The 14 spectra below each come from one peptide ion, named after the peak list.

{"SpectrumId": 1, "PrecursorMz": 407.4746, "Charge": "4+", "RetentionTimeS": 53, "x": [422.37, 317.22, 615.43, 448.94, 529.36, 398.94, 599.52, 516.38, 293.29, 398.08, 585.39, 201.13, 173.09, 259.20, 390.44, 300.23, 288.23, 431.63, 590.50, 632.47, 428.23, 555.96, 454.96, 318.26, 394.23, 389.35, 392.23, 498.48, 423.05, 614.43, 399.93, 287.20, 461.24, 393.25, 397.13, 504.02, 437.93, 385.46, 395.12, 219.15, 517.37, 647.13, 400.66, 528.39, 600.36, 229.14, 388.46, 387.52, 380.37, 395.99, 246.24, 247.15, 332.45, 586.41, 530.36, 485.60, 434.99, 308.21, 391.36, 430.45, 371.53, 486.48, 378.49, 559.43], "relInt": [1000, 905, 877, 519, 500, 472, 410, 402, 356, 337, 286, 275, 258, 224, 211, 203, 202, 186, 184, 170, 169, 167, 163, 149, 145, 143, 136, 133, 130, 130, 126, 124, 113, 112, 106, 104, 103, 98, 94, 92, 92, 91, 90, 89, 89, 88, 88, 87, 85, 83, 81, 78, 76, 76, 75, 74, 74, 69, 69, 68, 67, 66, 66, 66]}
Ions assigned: 246.24 -> y(2)+ +VK; 317.22 -> y(3)+ +A; 430.45 -> y(4)+ +I; 632.47 -> y(6)+ +DS; 448.94 -> b(8)++; 498.48 -> b(9)++ +V; 555.96 -> b(10)++ +D; 599.52 -> b(11)++ +S; 219.15 -> a(2)+; 229.14 -> b(2)-H2O+ or y(2)-NH3+
Peptide call: VFQTHSPVVDSIAVK
Conf.: almost certain
Other contenders: none close
Molecular formula: C74H119N19O22
Calculated mass: 1625.8777 Da
Observed mass: 1625.869 Da
Order taken from the database: V1-V8, V14-K15

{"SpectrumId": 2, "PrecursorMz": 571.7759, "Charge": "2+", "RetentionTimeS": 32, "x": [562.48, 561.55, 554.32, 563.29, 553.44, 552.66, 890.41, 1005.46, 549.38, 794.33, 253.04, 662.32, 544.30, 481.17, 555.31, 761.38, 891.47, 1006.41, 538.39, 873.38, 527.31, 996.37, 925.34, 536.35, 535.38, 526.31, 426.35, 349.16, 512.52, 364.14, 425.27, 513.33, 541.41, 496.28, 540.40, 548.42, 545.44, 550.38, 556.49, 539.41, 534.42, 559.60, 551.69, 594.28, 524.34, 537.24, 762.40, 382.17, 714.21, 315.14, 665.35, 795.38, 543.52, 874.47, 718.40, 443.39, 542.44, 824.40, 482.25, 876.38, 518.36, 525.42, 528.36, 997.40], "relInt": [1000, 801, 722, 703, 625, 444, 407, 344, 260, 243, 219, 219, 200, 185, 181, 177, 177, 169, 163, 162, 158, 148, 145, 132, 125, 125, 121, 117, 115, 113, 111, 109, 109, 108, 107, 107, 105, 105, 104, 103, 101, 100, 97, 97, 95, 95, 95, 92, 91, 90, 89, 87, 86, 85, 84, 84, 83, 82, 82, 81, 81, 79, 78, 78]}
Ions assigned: 349.16 -> y(3)+ +MAK; 662.32 -> y(6)+ +IAE; 761.38 -> y(7)+ +V; 890.41 -> y(8)+ +E; 1005.46 -> y(9)+ +D; 253.04 -> b(2)+ +HD; 382.17 -> b(3)+ +E; 481.17 -> b(4)+ +V; 594.28 -> b(5)+ +I; 665.35 -> b(6)+ +A; 794.33 -> b(7)+ +E; 925.34 -> b(8)+ +M; 996.37 -> b(9)+ +A; 873.38 -> y(8)-NH3+; 364.14 -> b(3)-H2O+; 562.48 -> parent-H2O++; 482.25 -> b(4)+ isotope; 762.40 -> y(7)+ isotope; 795.38 -> b(7)+ isotope; 874.47 -> y(8)-NH3+ isotope; 891.47 -> y(8)+ isotope; 997.40 -> b(9)+ isotope; 1006.41 -> y(9)+ isotope
Peptide call: HDEVIAEMAK
Conf.: almost certain
Other contenders: none close
Molecular formula: C48H79N13O17S
Calculated mass: 1141.5438 Da
Observed mass: 1141.537 Da
Order taken from the database: none

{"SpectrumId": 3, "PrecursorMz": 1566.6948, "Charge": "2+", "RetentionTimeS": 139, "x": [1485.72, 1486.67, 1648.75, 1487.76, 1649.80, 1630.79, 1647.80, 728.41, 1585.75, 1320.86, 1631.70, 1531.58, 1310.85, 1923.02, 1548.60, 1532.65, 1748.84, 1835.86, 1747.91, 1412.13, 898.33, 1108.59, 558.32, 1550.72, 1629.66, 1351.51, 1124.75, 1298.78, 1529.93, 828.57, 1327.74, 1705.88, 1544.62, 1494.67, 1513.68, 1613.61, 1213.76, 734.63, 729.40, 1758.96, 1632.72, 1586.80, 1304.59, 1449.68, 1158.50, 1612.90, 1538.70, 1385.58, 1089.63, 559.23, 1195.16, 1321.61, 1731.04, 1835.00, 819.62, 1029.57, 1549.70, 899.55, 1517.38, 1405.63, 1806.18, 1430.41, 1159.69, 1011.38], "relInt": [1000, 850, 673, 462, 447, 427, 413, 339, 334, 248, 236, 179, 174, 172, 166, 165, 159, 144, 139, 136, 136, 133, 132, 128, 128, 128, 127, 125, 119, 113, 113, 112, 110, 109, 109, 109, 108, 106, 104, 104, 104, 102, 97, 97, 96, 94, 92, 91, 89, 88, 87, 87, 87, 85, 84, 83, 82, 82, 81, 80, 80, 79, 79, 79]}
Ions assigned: 558.32 -> y(4)+; 728.41 -> y(6)+ +GI; 1327.74 -> y(12)+; 1485.72 -> y(14)+ +GT; 1747.91 -> y(16)+ +YV; 1835.00 -> y(17)+ +S; 1385.58 -> b(12)+; 1548.60 -> b(13)+ +Y; 1647.80 -> b(14)+ +V; 828.57 -> b(7)-H2O+; 1531.58 -> b(13)-NH3+; 1629.66 -> b(14)-H2O+; 1630.79 -> b(14)-NH3+; 729.40 -> y(6)+ isotope; 1486.67 -> y(14)+ isotope; 1532.65 -> b(13)-NH3+ isotope; 1549.70 -> b(13)+ isotope; 1631.70 -> b(14)-NH3+ isotope; 1748.84 -> y(16)+ isotope
Peptide call: FNLLDENDYSSSYVGTDDQAAVGITYQF
Conf.: highly likely
Other contenders: none close
Molecular formula: C139H198N32O51
Calculated mass: 3131.3884 Da
Observed mass: 3131.375 Da
Order taken from the database: F1-S11, G15-T16, D17-V22, G23-I24, T25-F28

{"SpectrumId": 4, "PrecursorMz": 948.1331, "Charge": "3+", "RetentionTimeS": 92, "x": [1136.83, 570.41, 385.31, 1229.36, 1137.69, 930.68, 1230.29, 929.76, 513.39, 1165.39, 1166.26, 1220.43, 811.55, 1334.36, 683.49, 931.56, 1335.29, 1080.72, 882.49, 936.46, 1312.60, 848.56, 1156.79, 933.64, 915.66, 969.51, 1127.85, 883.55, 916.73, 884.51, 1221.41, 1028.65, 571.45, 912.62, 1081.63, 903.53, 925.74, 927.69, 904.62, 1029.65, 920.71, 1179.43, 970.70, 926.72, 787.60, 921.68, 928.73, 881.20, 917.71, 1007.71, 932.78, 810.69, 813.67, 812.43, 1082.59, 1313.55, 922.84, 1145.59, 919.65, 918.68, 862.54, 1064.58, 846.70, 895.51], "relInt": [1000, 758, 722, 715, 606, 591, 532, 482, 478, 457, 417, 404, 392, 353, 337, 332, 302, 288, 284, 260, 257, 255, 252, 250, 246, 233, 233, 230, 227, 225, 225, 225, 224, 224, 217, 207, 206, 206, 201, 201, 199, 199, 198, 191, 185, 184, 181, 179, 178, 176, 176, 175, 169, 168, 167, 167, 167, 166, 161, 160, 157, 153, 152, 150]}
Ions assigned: 385.31 -> y(3)+ +PLR; 513.39 -> y(4)+ +Q; 570.41 -> y(5)+ +G; 683.49 -> y(6)+ +L; 811.55 -> y(7)+ +Q; 882.49 -> y(8)+ +A; 969.51 -> y(9)+ +S; 862.54 -> b(7)+; 933.64 -> b(8)+ +A; 1064.58 -> b(9)+ +M; 1312.60 -> b(11)+ +TM[+15.9949]; 787.60 -> b(13)++ +NF; 1136.83 -> b(20)++; 1165.39 -> b(21)++ +G; 1229.36 -> b(22)++ +Q; 1334.36 -> b(24)++ +PL; 1220.43 -> b(22)-H2O++; 571.45 -> y(5)+ isotope; 812.43 -> y(7)+ isotope; 1313.55 -> b(11)+ isotope
Peptide call: LTIYQQDAMTM[+15.9949]NFGELSAQLGQPLR picked at isotope +1
Conf.: highly likely
Other contenders: none close
Molecular formula: C123H197N33O40S2
Calculated mass: 2840.3837 Da
Observed mass: 2841.377 Da (M+1 peak)
Order taken from the database: L1-D7, T10-M11, N12-F13, G14-L16, P23-L24

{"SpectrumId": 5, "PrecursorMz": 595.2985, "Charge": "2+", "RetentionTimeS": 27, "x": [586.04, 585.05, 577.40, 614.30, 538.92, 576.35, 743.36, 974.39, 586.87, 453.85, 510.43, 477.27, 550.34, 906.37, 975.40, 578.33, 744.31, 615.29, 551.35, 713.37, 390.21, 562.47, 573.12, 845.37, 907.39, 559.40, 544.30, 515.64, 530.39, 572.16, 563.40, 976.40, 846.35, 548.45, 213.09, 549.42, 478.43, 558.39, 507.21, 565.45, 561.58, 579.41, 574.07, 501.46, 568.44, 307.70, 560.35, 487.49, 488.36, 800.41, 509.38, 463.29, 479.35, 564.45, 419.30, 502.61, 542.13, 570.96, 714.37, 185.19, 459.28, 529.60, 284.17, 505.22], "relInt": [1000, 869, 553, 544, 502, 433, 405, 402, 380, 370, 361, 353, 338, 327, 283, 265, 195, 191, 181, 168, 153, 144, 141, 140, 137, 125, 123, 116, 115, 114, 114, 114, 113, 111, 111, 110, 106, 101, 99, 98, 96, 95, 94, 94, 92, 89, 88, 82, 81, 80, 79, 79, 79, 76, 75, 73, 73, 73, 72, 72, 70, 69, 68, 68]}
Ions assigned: 390.21 -> y(4)+; 477.27 -> y(5)+ +S; 614.30 -> y(6)+ +H; 307.70 -> y(6)++; 743.36 -> y(7)+ +E; 906.37 -> y(8)+ +Y; 453.85 -> y(8)++; 510.43 -> y(9)++ +I; 538.92 -> y(10)++ +G; 284.17 -> b(3)+ +IGI; 576.35 -> b(5)+ +YE; 713.37 -> b(6)+ +H; 800.41 -> b(7)+ +S; 459.28 -> y(5)-H2O+; 558.39 -> b(5)-H2O+; 419.30 -> a(4)+; 586.04 -> parent-H2O++; 478.43 -> y(5)+ isotope; 615.29 -> y(6)+ isotope; 714.37 -> b(6)+ isotope; 744.31 -> y(7)+ isotope; 907.39 -> y(8)+ isotope
Peptide call: IGIYEHSSAGR
Conf.: almost certain
Other contenders: none close
Molecular formula: C51H80N16O17
Calculated mass: 1188.5887 Da
Observed mass: 1188.582 Da
Order taken from the database: S8-R11

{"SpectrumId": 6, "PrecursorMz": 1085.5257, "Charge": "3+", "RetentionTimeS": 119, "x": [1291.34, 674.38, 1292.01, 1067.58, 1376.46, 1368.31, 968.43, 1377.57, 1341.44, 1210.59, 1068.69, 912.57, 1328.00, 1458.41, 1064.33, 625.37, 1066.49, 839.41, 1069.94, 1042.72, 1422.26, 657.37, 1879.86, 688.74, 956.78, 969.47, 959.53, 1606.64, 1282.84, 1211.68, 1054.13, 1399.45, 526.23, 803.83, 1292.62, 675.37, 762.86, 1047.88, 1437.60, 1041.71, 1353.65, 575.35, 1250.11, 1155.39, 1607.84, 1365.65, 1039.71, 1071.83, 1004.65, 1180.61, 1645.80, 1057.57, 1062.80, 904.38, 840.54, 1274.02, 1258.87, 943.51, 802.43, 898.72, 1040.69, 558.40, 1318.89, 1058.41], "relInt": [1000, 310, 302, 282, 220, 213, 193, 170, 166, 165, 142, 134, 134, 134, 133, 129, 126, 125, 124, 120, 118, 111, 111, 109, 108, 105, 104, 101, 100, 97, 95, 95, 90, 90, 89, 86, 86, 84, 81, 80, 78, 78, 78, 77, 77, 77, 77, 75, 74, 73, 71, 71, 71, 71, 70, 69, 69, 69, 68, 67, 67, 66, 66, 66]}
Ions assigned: 526.23 -> y(4)+; 625.37 -> y(5)+ +V; 839.41 -> y(7)+ +DV; 968.43 -> y(8)+ +E; 1067.58 -> y(9)+ +V; 1180.61 -> y(10)+ +L; 1376.46 -> y(12)+ +PV; 956.78 -> y(16)++; 1291.34 -> y(22)++; 1422.26 -> y(24)++ +YV; 575.35 -> b(5)+; 674.38 -> b(6)+ +V; 657.37 -> b(6)-NH3+; 675.37 -> b(6)+ isotope; 840.54 -> y(7)+ isotope; 969.47 -> y(8)+ isotope; 1068.69 -> y(9)+ isotope; 1377.57 -> y(12)+ isotope
Peptide call: NLIAYVPQSEEVDWSFPVLVEDVVM[+15.9949]M[+15.9949]GR
Conf.: highly likely
Other contenders: none close
Molecular formula: C146H224N34O46S2
Calculated mass: 3253.5675 Da
Observed mass: 3253.555 Da
Order taken from the database: N1-A4, P7-V12, D13-F16, P17-V18, D22-V23, M25-R28

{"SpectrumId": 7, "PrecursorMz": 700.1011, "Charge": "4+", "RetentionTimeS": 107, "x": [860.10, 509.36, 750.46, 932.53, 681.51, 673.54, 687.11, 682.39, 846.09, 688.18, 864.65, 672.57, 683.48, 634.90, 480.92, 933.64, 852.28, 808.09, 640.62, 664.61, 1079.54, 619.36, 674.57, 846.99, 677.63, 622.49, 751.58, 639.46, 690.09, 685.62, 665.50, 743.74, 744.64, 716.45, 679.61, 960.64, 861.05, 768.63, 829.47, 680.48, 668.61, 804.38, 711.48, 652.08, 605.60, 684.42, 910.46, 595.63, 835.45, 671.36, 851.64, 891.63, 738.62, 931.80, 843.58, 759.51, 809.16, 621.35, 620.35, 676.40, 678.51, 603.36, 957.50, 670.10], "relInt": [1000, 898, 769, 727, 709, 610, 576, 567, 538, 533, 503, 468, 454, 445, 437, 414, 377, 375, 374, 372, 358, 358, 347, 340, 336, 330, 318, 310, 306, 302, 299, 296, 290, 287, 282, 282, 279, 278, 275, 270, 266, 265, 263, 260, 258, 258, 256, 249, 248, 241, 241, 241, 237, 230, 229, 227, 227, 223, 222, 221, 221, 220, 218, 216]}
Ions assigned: 509.36 -> y(4)+; 622.49 -> y(5)+ +I; 750.46 -> y(7)+ +GA; 960.64 -> y(9)+ +PI; 711.48 -> y(14)++; 860.10 -> y(17)++ +PTV; 804.38 -> b(6)+; 932.53 -> b(7)+ +Q; 1079.54 -> b(8)+ +F; 676.40 -> y(6)-NH3+; 751.58 -> y(7)+ isotope
Peptide call: LMPEFWQFPTVSM[+15.9949]GLGPIGAIYQAK
Conf.: highly likely
Other contenders: none close
Molecular formula: C132H197N29O34S2
Calculated mass: 2796.4019 Da
Observed mass: 2796.375 Da
Order taken from the database: L1-W6, P9-V11, S12-G16, P17-I18, G19-A20, Y22-K25

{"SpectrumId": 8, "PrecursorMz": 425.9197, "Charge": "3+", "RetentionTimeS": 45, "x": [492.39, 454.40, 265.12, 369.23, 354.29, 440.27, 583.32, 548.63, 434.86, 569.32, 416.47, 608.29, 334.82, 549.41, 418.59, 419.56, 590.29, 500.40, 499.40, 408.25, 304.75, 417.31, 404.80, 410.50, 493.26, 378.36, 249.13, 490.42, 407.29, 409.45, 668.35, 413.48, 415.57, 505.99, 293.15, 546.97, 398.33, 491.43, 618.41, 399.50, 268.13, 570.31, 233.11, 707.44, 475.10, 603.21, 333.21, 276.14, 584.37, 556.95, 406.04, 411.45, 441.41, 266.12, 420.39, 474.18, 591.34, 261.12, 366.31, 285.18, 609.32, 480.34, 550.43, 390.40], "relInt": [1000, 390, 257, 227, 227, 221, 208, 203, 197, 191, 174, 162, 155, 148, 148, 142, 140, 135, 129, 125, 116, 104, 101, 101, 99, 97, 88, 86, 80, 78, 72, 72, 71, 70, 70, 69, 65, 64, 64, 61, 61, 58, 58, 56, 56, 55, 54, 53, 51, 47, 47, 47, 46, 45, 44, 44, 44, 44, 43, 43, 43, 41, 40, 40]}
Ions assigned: 369.23 -> y(3)+ +PPR; 440.27 -> y(4)+ +A; 569.32 -> y(5)+ +E; 668.35 -> y(6)+ +V; 334.82 -> y(6)++; 480.34 -> b(4)+; 608.29 -> b(5)+ +Q; 304.75 -> b(5)++; 707.44 -> b(6)+ +V; 354.29 -> b(6)++; 454.40 -> b(8)++ +EA; 441.41 -> y(4)+ isotope; 570.31 -> y(5)+ isotope; 609.32 -> b(5)+ isotope
Peptide call: RPLLQVEAPPR
Conf.: almost certain
Other contenders: none close
Molecular formula: C57H98N18O15
Calculated mass: 1274.7459 Da
Observed mass: 1274.737 Da
Order taken from the database: R1-L4, P9-R11

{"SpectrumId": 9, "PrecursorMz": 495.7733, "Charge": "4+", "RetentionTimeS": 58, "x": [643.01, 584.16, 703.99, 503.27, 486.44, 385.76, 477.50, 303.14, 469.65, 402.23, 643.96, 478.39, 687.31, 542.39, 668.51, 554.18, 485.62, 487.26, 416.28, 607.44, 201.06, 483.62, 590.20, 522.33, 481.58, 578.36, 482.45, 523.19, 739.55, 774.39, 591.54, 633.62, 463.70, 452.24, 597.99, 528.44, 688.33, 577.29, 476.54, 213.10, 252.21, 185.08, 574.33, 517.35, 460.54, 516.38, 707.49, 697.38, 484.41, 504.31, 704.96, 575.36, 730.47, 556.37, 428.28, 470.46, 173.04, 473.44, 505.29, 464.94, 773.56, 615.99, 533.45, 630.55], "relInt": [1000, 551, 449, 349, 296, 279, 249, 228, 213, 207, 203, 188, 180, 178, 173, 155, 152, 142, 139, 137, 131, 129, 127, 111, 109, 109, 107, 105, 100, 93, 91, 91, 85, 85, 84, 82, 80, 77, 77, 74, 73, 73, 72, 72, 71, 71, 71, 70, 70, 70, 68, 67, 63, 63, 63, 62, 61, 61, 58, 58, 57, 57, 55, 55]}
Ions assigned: 303.14 -> y(2)+ +QR; 416.28 -> y(3)+ +L; 503.27 -> y(4)+ +S; 574.33 -> y(5)+ +A; 578.36 -> y(11)++; 590.20 -> y(17)+++; 213.10 -> b(2)+ +LV; 697.38 -> b(6)+; 477.50 -> b(9)++ +AGK; 668.51 -> b(13)++; 703.99 -> b(14)++ +A; 739.55 -> b(15)++ +A; 556.37 -> y(5)-H2O+; 584.16 -> y(17)-H2O+++; 185.08 -> a(2)+; 504.31 -> y(4)+ isotope
Peptide call: LVNLEQAGKPVADAASLQR
Conf.: almost certain
Other contenders: none close
Molecular formula: C85H146N26O28
Calculated mass: 1979.0800 Da
Observed mass: 1979.064 Da
Order taken from the database: L1-V2, N3-Q6, A7-G8, P10-D13, Q18-R19

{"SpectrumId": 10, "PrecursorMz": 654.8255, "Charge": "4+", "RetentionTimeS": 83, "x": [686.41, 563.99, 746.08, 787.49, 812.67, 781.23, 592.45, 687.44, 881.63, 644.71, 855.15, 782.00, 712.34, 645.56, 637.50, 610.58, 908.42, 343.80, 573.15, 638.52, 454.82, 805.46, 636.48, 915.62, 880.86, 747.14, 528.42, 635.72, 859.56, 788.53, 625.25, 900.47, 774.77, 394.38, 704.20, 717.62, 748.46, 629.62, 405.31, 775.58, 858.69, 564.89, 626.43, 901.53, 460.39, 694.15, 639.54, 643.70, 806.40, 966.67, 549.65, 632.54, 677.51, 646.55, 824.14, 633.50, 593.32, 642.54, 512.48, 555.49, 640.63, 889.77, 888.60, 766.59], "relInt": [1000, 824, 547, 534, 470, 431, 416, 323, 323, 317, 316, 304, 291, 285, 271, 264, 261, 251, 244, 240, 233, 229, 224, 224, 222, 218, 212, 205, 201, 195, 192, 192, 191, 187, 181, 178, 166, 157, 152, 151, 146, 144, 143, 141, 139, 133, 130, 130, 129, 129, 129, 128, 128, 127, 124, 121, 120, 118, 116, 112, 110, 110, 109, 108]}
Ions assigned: 460.39 -> y(4)+; 686.41 -> y(6)+ +PE; 787.49 -> y(7)+ +T; 900.47 -> y(8)+ +I; 717.62 -> y(13)++; 746.08 -> y(14)++ +G; 855.15 -> y(16)++ +FA; 625.25 -> b(6)+; 712.34 -> b(7)+ +S; 405.31 -> b(8)++ +P; 908.42 -> b(9)+ +V; 454.82 -> b(9)++; 528.42 -> b(10)++ +F; 563.99 -> b(11)++ +A; 592.45 -> b(12)++ +G; 677.51 -> b(14)++ +GI; 915.62 -> b(18)++; 687.44 -> y(6)+ isotope; 788.53 -> y(7)+ isotope; 901.53 -> y(8)+ isotope
Peptide call: DHDTGVSPVFAGGIEYAITPEIATR
Conf.: almost certain
Other contenders: none close
Molecular formula: C116H178N30O39
Calculated mass: 2615.2867 Da
Observed mass: 2615.273 Da
Order taken from the database: D1-V6, G13-I14, E15-A17, P20-E21, I22-R25

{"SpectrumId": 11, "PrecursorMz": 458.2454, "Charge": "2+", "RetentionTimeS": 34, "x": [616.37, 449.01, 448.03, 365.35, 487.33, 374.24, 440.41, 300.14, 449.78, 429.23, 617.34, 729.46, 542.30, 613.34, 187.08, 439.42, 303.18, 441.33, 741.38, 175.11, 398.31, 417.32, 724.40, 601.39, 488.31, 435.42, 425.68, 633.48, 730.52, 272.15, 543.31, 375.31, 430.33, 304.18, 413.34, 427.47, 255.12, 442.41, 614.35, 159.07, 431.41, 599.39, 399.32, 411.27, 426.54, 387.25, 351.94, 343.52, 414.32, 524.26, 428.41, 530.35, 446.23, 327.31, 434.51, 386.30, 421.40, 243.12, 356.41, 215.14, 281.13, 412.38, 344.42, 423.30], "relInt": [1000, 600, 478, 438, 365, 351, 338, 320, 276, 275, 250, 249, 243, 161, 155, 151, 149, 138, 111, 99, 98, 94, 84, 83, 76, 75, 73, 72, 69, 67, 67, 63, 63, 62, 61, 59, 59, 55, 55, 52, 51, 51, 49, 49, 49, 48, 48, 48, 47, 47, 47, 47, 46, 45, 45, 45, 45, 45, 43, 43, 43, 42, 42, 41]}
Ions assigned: 175.11 -> y(1)+ +R; 303.18 -> y(2)+ +Q; 374.24 -> y(3)+ +A; 487.33 -> y(4)+ +L; 616.37 -> y(5)+ +E; 729.46 -> y(6)+ +I; 365.35 -> y(6)++; 187.08 -> b(2)+ +DA; 300.14 -> b(3)+ +I; 429.23 -> b(4)+ +E; 542.30 -> b(5)+ +L; 613.34 -> b(6)+ +A; 741.38 -> b(7)+ +Q; 599.39 -> y(5)-NH3+; 411.27 -> b(4)-H2O+; 524.26 -> b(5)-H2O+; 724.40 -> b(7)-NH3+; 159.07 -> a(2)+; 272.15 -> a(3)+; 449.01 -> parent-H2O++; 375.31 -> y(3)+ isotope; 430.33 -> b(4)+ isotope; 488.31 -> y(4)+ isotope; 543.31 -> b(5)+ isotope; 614.35 -> b(6)+ isotope; 617.34 -> y(5)+ isotope; 730.52 -> y(6)+ isotope
Peptide call: DAIELAQR
Conf.: almost certain
Other contenders: none close
Molecular formula: C38H66N12O14
Calculated mass: 914.4821 Da
Observed mass: 914.476 Da
Order taken from the database: D1-A2

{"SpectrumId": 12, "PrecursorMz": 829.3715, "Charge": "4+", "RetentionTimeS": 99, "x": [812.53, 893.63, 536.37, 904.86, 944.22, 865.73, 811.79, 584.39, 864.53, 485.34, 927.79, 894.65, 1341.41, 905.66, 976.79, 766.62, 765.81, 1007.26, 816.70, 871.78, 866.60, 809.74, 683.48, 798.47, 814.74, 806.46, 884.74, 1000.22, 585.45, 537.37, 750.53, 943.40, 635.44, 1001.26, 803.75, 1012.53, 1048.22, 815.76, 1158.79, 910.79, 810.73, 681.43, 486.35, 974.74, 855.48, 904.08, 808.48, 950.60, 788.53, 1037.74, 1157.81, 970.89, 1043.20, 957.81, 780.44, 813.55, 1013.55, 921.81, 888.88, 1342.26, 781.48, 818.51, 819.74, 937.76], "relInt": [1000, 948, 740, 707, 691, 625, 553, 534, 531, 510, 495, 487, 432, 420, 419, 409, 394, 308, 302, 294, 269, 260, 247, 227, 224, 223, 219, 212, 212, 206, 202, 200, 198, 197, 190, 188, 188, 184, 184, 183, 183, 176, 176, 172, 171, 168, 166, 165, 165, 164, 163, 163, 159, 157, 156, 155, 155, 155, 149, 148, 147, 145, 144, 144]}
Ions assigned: 536.37 -> y(4)+; 635.44 -> y(5)+ +V; 750.53 -> y(6)+ +D; 864.53 -> y(7)+ +N; 1157.81 -> y(20)++; 765.81 -> b(15)++; 904.86 -> b(17)++ +YD; 537.37 -> y(4)+ isotope
Peptide call: STEAGGSYTFSSQNIYDQVKDTANDVFDVR
Conf.: highly likely
Other contenders: none close
Molecular formula: C142H212N38O54
Calculated mass: 3313.5011 Da
Observed mass: 3313.457 Da
Order taken from the database: S1-F10, S11-I15, Y16-D17, Q18-A23, F27-R30

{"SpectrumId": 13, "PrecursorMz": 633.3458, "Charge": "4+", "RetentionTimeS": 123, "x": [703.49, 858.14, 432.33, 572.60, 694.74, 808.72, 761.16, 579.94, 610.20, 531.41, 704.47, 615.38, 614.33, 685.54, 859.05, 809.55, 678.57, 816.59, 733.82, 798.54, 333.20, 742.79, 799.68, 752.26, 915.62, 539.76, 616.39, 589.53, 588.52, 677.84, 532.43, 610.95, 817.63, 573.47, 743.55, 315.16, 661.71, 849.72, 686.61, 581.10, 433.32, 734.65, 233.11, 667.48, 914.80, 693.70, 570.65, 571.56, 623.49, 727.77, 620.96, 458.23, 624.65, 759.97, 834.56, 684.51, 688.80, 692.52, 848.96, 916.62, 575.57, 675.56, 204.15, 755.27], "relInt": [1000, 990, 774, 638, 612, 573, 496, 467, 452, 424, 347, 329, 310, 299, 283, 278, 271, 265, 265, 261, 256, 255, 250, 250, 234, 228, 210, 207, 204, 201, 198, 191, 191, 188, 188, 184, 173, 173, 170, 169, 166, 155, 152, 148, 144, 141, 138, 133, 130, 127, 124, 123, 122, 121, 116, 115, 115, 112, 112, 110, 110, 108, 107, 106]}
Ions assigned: 204.15 -> y(2)+ +GK; 333.20 -> y(3)+ +E; 432.33 -> y(4)+ +V; 531.41 -> y(5)+ +V; 703.49 -> y(7)+ +AT; 816.59 -> y(8)+ +L; 915.62 -> y(9)+ +V; 233.11 -> b(2)+ +TM; 579.94 -> b(10)++; 808.72 -> b(15)++; 858.14 -> b(16)++ +V; 914.80 -> b(17)++ +L; 798.54 -> y(8)-H2O+ or y(16)-H2O++; 433.32 -> y(4)+ isotope; 532.43 -> y(5)+ isotope; 704.47 -> y(7)+ isotope; 916.62 -> y(9)+ isotope
Peptide call: TMVDDLKNQLGSTVIVLATVVEGK
Conf.: almost certain
Other contenders: none close
Molecular formula: C110H192N28O37S
Calculated mass: 2529.3724 Da
Observed mass: 2529.354 Da
Order taken from the database: T1-M2, V3-L10, G11-I15, A18-T19, G23-K24

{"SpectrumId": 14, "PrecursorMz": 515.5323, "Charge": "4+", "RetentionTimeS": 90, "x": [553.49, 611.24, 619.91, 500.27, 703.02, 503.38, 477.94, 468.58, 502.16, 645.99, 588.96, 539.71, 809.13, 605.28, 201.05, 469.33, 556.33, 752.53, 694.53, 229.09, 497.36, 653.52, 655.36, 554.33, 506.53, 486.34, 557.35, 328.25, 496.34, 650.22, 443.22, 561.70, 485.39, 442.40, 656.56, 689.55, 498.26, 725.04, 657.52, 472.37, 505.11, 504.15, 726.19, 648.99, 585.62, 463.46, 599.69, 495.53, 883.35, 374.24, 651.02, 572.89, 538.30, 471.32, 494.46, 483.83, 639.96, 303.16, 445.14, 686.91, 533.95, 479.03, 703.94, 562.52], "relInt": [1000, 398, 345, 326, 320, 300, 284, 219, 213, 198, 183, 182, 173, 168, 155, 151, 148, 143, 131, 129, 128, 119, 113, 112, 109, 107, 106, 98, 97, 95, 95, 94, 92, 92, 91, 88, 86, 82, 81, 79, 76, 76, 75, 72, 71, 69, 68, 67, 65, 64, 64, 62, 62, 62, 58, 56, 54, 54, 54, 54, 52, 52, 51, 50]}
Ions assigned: 694.53 -> y(6)+; 553.49 -> y(11)++; 588.96 -> y(12)++ +A; 703.02 -> y(14)++ +NN; 752.53 -> y(15)++ +V; 502.16 -> y(15)+++; 809.13 -> y(16)++ +L; 611.24 -> y(18)+++ +DV; 229.09 -> b(2)+ +DI; 443.22 -> b(4)+ +DV; 556.33 -> b(5)+ +L; 655.36 -> b(6)+ +V; 883.35 -> b(8)+ +NN; 506.53 -> b(10)++ +AG; 538.30 -> b(5)-H2O+; 497.36 -> b(10)-H2O++; 201.05 -> a(2)+; 645.99 -> y(13)++ or b(13)-H2O++
Peptide call: DIDVLVNNAGLALGLEPAHK
Conf.: almost certain
Other contenders: none close
Molecular formula: C91H151N25O29
Calculated mass: 2058.1110 Da
Observed mass: 2058.100 Da
Order taken from the database: D1-I2, D3-V4, L11-G14, L15-K20

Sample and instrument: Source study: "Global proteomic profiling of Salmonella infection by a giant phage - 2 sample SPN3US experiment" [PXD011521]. Proteolysis was carried out with trypsin. The mass spectrometer used for acquisition was LTQ Orbitrap Velos. The fragment scans are low resolution (about ±0.5 m/z).